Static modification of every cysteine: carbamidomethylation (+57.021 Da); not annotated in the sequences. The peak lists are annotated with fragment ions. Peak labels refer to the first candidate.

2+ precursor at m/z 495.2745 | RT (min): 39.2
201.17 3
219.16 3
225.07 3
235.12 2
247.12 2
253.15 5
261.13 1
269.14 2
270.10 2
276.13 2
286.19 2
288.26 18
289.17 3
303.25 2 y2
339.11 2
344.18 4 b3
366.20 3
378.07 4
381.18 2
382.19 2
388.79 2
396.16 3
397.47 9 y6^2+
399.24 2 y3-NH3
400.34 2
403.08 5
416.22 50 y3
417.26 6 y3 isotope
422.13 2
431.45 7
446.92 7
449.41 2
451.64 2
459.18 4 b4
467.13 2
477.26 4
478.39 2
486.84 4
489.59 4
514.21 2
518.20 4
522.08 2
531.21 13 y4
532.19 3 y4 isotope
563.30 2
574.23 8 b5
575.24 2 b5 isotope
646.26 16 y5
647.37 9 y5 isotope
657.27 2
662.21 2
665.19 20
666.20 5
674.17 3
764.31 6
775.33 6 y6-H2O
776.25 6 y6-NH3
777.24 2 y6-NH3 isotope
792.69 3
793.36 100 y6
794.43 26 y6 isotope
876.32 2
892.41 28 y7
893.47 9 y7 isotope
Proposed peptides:
#1 PVFDDIRK: firm, 99%
Elemental formula: C45H72N12O13
Theoretical neutral mass: 988.5342 Da
Error: +0.3 ppm
Intensity explained: 66%
From protein: 2-oxoglutaramate amidase (mtnU, O31664)
Position in protein: 249-256
Taxon: Bacillus subtilis
Termini: one end was not made by the enzyme
Residues whose order the peaks leave open: R7-K8

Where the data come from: Sample: Bacillus subtilis subsp. subtilis NCIB 3610 = ATCC 6051 = DSM 10. Sample conditions: strain: NCIB 3610; material: pellicle biofilm cells; time: 32 h. The peptides result from digestion with trypsin. Fragmentation mode: HCD. Expect fragment mass errors of up to 0.5 m/z.